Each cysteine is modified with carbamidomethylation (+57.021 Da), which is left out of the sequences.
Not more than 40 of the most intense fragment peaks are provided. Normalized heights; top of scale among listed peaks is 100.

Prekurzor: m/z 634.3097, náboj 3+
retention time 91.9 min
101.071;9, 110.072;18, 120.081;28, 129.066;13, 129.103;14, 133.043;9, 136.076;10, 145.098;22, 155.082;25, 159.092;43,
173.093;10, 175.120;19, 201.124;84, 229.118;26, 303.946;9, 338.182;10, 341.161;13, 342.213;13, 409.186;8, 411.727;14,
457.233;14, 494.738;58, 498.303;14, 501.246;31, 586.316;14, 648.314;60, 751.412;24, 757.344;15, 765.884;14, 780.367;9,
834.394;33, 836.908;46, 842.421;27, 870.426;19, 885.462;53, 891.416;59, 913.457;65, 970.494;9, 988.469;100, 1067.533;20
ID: DILRPSCAPGWFYYR
Probability: 99%
Runners-up: none
Error: -0.9 ppm; Bond coverage: 11 of 14; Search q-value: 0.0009; Protein match: Regenerating islet-derived protein 4 (Reg4, Q9D8G5); Taxon: Mus musculus; Precursor neutral mass: 1899.907 Da; Order taken from the database: D1-I2, P5-C7
What each peak is: 120.08 immonium F, 133.04 immonium C(cam), 136.08 immonium Y, 155.08 int. PG, 159.09 immonium W, 175.12 y1, 201.12 a2, 229.12 b2, 338.18 y2, 341.16 int. PGW, 409.19 y5-NH3++, 457.23 b8++, 494.74 y7++, 498.30 b4, 501.25 y3, 648.31 y4, 780.37 y12++, 834.39 y5, 836.91 y13++, 842.42 b7, 885.46 a8, 891.42 y6, 913.46 b8, 988.47 y7, 1067.53 b10

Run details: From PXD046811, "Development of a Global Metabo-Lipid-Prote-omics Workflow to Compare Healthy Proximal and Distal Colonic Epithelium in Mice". This one is from Mus musculus. The sample: genotype: wild type; health: healthy. Enzyme: trypsin. The peptide ions were fragmented by HCD; the mass spectrometer was Q Exactive HF-X.